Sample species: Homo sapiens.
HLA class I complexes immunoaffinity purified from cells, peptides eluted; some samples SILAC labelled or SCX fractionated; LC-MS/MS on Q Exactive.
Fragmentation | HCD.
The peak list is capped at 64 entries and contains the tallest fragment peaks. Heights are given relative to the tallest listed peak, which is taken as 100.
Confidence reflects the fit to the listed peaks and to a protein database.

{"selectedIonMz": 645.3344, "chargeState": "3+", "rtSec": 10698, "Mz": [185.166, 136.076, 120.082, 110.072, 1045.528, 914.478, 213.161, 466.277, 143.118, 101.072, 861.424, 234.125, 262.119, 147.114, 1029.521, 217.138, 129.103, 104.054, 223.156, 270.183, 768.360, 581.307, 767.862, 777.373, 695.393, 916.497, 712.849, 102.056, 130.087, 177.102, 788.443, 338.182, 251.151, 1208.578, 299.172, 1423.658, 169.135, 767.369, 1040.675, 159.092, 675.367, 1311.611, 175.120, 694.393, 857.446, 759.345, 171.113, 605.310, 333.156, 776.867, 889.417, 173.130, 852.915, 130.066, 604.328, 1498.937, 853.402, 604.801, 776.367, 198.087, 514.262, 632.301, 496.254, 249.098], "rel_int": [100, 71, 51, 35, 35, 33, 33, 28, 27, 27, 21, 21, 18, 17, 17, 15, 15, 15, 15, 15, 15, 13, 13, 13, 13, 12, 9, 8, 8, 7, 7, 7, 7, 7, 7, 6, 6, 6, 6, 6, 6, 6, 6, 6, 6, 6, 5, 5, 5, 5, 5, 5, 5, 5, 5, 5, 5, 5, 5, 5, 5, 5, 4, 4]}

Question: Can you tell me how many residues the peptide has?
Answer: Residues: 16.

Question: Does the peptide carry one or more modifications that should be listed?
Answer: No, none to report.

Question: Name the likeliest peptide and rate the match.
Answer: LVGLQNTYMGYLDYRK
Match confidence: 99%

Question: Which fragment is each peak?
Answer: y1 = 147.11, y3 = 466.28, y4 = 581.31, y5 = 694.39, y6 = 857.45, y7 = 914.48, y8 = 1045.53, y9 = 1208.58, y9++ = 604.80, y11 = 1423.66, y12++ = 776.37, y14++ = 861.42, b2 = 213.16, b3 = 270.18, y1-H2O = 129.10, y1-NH3 = 130.09, y8-H2O++ = 514.26, y12-H2O++ = 767.37, y12-NH3++ = 767.86, y14-NH3++ = 852.92, a2 = 185.17, internal GL-CO = 143.12, internal GL = 171.11, internal GLQ = 299.17, Q immonium = 101.07, M immonium = 104.05, Y immonium = 136.08, y12-NH3++ 13C = 768.36, y12++ 13C = 776.87